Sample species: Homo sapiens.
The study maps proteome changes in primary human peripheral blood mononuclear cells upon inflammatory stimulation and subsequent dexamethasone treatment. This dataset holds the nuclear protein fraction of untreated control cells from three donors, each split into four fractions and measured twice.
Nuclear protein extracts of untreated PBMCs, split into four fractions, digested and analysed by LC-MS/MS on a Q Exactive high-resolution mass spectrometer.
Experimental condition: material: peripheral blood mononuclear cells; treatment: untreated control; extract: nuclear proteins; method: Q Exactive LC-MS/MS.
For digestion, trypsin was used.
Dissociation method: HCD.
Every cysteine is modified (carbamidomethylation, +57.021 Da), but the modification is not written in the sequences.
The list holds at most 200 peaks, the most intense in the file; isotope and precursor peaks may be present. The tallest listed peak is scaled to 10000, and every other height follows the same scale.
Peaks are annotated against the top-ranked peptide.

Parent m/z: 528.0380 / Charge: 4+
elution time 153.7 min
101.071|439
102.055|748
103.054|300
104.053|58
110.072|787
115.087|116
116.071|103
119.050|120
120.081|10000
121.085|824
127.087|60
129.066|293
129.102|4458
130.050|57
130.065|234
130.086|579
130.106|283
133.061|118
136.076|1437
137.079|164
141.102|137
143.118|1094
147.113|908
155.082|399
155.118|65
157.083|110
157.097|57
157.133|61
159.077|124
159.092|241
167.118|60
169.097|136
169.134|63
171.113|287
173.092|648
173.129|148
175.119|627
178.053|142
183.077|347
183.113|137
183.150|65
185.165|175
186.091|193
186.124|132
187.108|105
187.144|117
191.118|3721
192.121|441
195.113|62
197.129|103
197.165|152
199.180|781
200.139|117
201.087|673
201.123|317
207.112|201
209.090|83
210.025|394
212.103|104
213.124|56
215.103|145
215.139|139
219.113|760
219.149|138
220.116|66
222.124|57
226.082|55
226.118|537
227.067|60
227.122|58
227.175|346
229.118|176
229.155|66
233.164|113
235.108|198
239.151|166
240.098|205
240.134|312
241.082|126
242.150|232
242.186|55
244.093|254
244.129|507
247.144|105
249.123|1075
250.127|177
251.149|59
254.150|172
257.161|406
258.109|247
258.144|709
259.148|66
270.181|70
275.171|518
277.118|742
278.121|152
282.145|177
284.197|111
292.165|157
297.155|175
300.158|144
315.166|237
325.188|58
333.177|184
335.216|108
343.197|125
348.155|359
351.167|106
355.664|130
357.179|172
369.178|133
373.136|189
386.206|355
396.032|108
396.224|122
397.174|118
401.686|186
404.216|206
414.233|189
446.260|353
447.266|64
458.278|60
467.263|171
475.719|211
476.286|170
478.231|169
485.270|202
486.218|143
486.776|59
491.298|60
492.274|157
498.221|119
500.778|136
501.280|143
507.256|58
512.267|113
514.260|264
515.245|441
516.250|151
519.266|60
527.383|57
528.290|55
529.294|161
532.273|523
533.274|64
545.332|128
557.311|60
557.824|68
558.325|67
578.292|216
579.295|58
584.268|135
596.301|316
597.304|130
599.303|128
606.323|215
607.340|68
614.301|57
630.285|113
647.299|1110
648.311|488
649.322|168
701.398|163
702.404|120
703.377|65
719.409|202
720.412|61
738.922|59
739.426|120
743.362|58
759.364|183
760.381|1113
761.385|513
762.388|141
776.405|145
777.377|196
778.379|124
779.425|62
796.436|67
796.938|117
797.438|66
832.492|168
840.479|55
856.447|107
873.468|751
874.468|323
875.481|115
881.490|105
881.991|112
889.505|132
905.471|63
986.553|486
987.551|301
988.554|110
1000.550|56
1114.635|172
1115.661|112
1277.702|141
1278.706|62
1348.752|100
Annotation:
y1 +K: 147.113
y2 +Q: 275.171
y3 +E: 404.216
y4 +Q: 532.273
y5 +D: 647.299
y6 +L: 760.381
y7 +L: 873.468
y8 +L: 986.553
y9²⁺ +K: 557.824
y10 +Y: 1277.702
y11 +A: 1348.752
y12²⁺ +K: 738.922
y13²⁺ +D: 796.436
y15²⁺ +AV: 881.490
b2 +AF: 219.113
b3 +E: 348.155
y1-H2O: 129.102
y1-NH3: 130.086
y2-H2O: 257.161
y2-NH3: 258.144
y3-H2O: 386.206
y4-H2O: 514.260
y4-NH3: 515.245
y7-NH3: 856.447
y8-NH3²⁺: 485.270
a2: 191.118
AV-CO internal: 143.118
AV internal: 171.113
EA-CO internal: 173.092
EA-H2O internal: 183.077
VD-CO internal: 187.108
LL-CO internal: 199.180
KA internal: 200.139
EA internal: 201.087
LD-CO internal: 201.123
AY-CO internal: 207.112
VD internal: 215.103
LL internal: 227.175
LD internal: 229.118
AY internal: 235.108
QE-H2O internal: 240.098
KL internal: 242.186
DQ internal: 244.093
DK internal: 244.129
FE-CO internal: 249.123
QE internal: 258.109
FE internal: 277.118
EAV-H2O internal: 282.145
YK internal: 292.165
EAV internal: 300.158
DKA internal: 315.166
VDK internal: 343.197
LDQ internal: 357.179
DQE internal: 373.136
AVDK internal: 414.233
AYKL internal: 476.286
DKAY internal: 478.231
LDQE internal: 486.218
KAYK internal: 491.298
immonium Q: 101.071
immonium E: 102.055
immonium F: 120.081
immonium Y: 136.076
immonium F iso1: 121.085
immonium Y iso1: 137.079
a2 iso1: 192.121
b2 iso1: 220.116
FE-CO internal iso1: 250.127
y2-NH3 iso1: 259.148
FE internal iso1: 278.121
y4-NH3 iso1: 516.250
y4 iso1: 533.274
y9²⁺ iso1: 558.325
y6 iso1: 761.385
y6 iso2: 762.388
y13²⁺ iso1: 796.938
y13²⁺ iso2: 797.438
y7 iso1: 874.468
y15²⁺ iso1: 881.991
y8 iso1: 987.551
y8 iso2: 988.554
y10 iso1: 1278.706
Rank 1: AFEAVDKAYKLLLDQEQK (0.99)
Theoretical neutral mass: 2108.1154 Da | Error: +3.6 ppm | Matched intensity: 72% | Species: Homo sapiens | Order taken from the database: A1-F2, A4-V5